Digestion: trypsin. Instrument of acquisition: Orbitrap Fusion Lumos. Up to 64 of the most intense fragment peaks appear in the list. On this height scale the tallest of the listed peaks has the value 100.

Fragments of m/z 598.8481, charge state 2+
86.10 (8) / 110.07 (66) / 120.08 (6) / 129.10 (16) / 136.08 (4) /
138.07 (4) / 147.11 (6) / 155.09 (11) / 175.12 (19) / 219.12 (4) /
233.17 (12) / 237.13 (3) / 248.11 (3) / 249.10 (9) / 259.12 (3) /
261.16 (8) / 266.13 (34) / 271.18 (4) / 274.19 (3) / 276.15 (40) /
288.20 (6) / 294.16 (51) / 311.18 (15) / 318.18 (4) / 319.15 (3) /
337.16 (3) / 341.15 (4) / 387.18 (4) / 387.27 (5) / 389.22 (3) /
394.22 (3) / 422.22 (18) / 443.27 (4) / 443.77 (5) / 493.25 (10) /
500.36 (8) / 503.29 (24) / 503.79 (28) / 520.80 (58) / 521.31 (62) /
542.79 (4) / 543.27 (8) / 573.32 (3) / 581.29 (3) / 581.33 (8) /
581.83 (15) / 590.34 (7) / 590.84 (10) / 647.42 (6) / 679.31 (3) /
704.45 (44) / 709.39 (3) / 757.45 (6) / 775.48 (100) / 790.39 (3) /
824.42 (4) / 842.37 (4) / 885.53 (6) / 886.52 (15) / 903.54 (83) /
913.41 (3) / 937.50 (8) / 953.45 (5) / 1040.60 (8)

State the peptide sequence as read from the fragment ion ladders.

The precursor ion (m/z 598.8481, charge 2+) has a neutral mass of 1195.682 Da.

y ladder, read from the C-terminal end, beginning with water plus a proton (19.018):
y1 175.12: +156.10 = R
y2 288.20: +113.08 = L/I
y3 387.27: +99.07 = V
y4 500.36: +113.09 = L/I
y5 647.42: +147.06 = F
y6 704.45: +57.03 = G
y7 775.48: +71.03 = A
y8 903.54: +128.06 = Q
y9 1040.60: +137.06 = H
Final y -> MH+: 156.09 = maybe R, or G + V; order not shown

Reading the b ions from the N-terminus, with a proton (1.007) as the start:
b 294.16: +293.15 = maybe H + R; order not shown
b 422.22: +128.06 = Q
b 493.25: +71.03 = A

Partial sequence: <gap 156.09>HQAGFLVLR. Mass does not tell L from I, so L stands for either.

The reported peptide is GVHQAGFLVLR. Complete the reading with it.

GV weighs 156.090, for the gap of 156.09.
Total: 1195.683 Da calculated, 1195.682 Da from the precursor.

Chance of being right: 99%
Peak annotations:
775.48	y(7)
903.54	y(8)
110.07	immonium H
521.31	y(9)++ M+1
520.80	y(9)++
294.16	b(3)
704.45	y(6)
276.15	b(3)-H2O
266.13	internal HQ
175.12	y(1)
422.22	b(4)
129.10	a(2)
886.52	y(8)-NH3
233.17	internal FL-CO
493.25	b(5)
590.84	prec-NH3++ M+1
1040.60	y(9)
500.36	y(4)
261.16	internal FL
86.10	immonium L/I
590.34	prec-NH3++
120.08	immonium F
647.42	y(5)
288.20	y(2)
387.27	y(3)
271.18	y(2)-NH3
337.16	internal HQA
237.13	internal VH
394.22	a(4)
389.22	internal AGFL
Likely also present: DGLAYM(ox)VDGNK [z=2] - y(1) 147.11, y(3) 318.18, y(6) 679.31, y(7) 842.37, y(8) 913.41